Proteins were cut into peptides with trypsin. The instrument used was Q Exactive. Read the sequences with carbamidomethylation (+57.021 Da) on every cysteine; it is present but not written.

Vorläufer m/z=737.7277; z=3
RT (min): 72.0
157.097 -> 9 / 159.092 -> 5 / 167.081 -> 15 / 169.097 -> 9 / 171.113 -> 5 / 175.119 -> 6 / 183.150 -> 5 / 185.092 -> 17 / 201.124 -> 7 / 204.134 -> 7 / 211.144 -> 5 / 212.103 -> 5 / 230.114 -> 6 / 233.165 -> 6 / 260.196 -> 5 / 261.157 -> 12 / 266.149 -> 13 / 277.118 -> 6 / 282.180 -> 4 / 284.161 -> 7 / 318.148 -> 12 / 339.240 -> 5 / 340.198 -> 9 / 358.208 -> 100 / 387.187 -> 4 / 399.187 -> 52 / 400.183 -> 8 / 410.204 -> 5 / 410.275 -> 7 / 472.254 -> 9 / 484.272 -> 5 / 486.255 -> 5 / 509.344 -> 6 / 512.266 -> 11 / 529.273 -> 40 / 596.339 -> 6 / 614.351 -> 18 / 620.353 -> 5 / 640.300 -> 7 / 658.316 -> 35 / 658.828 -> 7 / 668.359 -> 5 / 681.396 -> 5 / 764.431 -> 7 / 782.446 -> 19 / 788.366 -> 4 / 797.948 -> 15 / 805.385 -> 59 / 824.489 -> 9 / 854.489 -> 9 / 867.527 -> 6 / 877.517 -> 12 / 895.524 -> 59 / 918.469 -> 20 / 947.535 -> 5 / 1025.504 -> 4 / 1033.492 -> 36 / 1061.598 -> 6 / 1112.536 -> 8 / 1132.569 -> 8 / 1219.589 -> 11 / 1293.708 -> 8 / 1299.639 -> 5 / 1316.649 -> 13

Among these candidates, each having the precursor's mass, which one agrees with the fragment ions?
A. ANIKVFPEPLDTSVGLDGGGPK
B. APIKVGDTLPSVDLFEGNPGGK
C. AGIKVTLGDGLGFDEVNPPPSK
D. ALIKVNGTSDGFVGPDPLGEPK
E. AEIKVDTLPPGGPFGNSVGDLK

Option B: APIKVGDTLPSVDLFEGNPGGK. Tally of matched b and y ions: 1 for A, 21 for B, 1 for C, 0 for D and 2 for E.

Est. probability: 99%
Ions assigned:
  157.10 internal VG
  167.08 internal PS-H2O
  169.10 b2
  183.15 internal PI-CO
  185.09 internal PS
  204.13 y2
  211.14 internal PI
  212.10 internal NP
  261.16 y3
  266.15 internal PSV-H2O
  277.12 internal FE
  282.18 b3
  284.16 internal PSV
  339.24 internal PIK
  340.20 y4-H2O
  358.21 y4
  387.19 internal GDTL
  399.19 internal PSVD
  410.28 b4
  472.25 y5
  509.34 b5
  529.27 y6
  640.30 y7-H2O
  658.32 y7
  658.83 y13++
  681.40 b7
  764.43 b8-H2O
  782.45 b8
  788.37 y8-NH3
  805.39 y8
  867.53 a9
  877.52 b9-H2O
  895.52 b9
  918.47 y9
  1033.49 y10
  1061.60 b11-H2O
  1132.57 y11
  1219.59 y12
  1293.71 b13
  1316.65 y13